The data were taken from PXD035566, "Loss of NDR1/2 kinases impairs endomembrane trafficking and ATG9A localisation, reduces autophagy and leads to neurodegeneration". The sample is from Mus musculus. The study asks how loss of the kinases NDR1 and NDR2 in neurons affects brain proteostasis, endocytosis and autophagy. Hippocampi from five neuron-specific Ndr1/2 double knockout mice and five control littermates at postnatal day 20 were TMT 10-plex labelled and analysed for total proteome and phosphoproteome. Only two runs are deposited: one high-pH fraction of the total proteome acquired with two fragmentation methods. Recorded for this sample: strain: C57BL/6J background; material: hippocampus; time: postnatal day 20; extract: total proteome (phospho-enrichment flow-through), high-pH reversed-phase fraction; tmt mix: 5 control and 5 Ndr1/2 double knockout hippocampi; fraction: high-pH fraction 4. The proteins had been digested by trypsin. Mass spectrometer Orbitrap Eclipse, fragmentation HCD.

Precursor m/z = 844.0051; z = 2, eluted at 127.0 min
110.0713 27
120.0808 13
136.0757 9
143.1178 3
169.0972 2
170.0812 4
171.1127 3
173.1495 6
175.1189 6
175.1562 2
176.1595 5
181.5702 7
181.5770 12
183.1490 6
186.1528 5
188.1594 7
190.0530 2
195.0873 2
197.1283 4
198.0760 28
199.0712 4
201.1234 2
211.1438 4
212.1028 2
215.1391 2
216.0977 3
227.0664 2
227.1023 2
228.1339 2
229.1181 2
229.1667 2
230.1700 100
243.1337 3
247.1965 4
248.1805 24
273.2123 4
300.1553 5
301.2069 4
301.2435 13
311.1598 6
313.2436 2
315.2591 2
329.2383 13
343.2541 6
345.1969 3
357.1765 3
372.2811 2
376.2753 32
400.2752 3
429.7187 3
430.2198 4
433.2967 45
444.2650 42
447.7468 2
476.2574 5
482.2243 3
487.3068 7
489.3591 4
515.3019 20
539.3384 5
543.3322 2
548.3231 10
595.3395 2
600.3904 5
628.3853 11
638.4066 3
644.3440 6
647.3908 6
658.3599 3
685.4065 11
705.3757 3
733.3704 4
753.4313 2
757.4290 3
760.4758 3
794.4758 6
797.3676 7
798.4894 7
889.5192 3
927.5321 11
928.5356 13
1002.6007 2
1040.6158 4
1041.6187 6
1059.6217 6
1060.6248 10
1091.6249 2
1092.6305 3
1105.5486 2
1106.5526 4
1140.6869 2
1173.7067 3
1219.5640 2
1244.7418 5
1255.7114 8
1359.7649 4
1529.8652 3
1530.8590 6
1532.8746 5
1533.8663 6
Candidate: [+229.1629]-VDAIGLEIVDGK[+229.1629], almost certain, 99%
Formula: C70[13C]8H133N15[15N]2O23 | Error: -0.8 ppm | Intensity explained: 50% | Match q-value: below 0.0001 | Residues whose order the peaks leave open: none
Assigned peaks: y1 +K[+229.1629] at 376.28; y2 +G at 433.30; y3 +D at 548.32; y4 +V at 647.39; y5 +I at 760.48; y6 +E at 889.52; y7 +L at 1002.60; y8 +G at 1059.62; b1 +[+229.1629]-V at 329.24; b2 +D at 444.27; b3 +A at 515.30; b4 +I at 628.39; b5 +G at 685.41; b6 +L at 798.49; b7 +E at 927.53; b8 +I at 1040.62; y8-H2O at 1041.62; a1 at 301.24; a3 at 487.31; a4 at 600.39; internal DAI at 300.16; internal DAIG at 357.18; cleaved tag at 230.17; b7 isotope at 928.54